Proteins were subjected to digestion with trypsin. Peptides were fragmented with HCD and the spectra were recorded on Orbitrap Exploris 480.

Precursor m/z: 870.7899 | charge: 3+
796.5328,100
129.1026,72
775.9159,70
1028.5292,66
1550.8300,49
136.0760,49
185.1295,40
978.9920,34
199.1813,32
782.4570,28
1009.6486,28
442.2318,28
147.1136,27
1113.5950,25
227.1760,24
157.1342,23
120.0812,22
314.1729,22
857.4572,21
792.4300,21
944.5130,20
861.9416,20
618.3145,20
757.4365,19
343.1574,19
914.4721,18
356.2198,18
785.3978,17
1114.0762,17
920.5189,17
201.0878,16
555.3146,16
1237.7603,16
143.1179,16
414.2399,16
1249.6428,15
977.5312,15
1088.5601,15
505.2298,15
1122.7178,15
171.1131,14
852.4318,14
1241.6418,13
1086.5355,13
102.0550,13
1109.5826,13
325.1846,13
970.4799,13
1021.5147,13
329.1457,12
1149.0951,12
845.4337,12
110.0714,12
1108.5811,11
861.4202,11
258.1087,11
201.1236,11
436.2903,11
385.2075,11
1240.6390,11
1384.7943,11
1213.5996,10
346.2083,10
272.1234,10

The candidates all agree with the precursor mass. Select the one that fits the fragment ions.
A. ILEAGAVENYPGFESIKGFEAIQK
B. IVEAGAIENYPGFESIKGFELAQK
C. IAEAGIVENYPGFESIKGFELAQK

C.

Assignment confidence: 99%
Peak labels: imm E at 102.06 | imm F at 120.08 | y_1-H2O at 129.10 | imm Y at 136.08 | GI-CO internal at 143.12 | y_1 at 147.11 | a_2 at 157.13 | GI internal at 171.11 | b_2 at 185.13 | AE internal at 201.09 | SI internal at 201.12 | EAG internal at 258.11 | AEA internal at 272.12 | b_3 at 314.17 | AEAG internal at 329.15 | y_3 at 346.21 | b_4 at 385.21 | a_5 at 414.24 | b_5 at 442.23 | b_6 at 555.31 | y_14++ at 775.92 | y_7 at 792.43 | y_15++ at 857.46 | y_16++ at 914.47 | y_8 at 920.52 | y_17-NH3++ at 970.48 | y_17++ at 978.99 | y_18++ at 1028.53 | y_20++ at 1113.60 | y_21++ at 1149.10 | y_23-NH3++ at 1240.64 | y_14 at 1550.83